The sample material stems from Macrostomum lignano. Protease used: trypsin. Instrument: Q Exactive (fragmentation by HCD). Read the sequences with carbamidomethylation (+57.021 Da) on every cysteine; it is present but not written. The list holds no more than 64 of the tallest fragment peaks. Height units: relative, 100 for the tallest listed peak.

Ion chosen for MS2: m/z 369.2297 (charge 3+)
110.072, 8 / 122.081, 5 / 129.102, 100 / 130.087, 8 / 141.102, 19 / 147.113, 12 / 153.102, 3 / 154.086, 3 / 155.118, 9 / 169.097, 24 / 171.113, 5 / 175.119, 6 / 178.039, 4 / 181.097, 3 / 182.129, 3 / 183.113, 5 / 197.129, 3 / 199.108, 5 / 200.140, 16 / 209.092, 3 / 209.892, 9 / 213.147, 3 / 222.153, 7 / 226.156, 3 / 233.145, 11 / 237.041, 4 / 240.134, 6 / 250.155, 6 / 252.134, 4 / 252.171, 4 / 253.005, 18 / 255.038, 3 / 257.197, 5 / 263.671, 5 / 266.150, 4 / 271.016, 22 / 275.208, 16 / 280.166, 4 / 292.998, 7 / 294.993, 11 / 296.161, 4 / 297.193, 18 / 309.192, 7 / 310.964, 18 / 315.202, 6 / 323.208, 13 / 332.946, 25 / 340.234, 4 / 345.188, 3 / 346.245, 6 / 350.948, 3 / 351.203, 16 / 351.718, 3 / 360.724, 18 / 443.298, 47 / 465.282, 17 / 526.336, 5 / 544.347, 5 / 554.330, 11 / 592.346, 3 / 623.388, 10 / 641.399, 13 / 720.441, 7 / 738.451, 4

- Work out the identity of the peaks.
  {"y1-H2O": 129.102, "y1-NH3": 130.087, "y1": 147.113, "b2-H2O": 182.129, "b2-NH3": 183.113, "b2": 200.140, "y4(2+)": 222.153, "b5(2+)": 233.145, "internal APA": 240.134, "y2-H2O": 257.197, "y5-H2O(2+)": 263.671, "internal PAP": 266.150, "y2": 275.208, "b3-NH3": 280.166, "internal PPT": 296.161, "b3": 297.193, "y3": 346.245, "b4-NH3": 351.203, "y7-H2O(2+)": 360.724, "y4": 443.298, "b5": 465.282, "y5-H2O": 526.336, "y5": 544.347, "internal PPTPAK": 592.346, "y6-H2O": 623.388, "y6": 641.399, "y7-H2O": 720.441, "y7": 738.451}

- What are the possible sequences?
  KAPAPPTPAKK
Confidence: 99%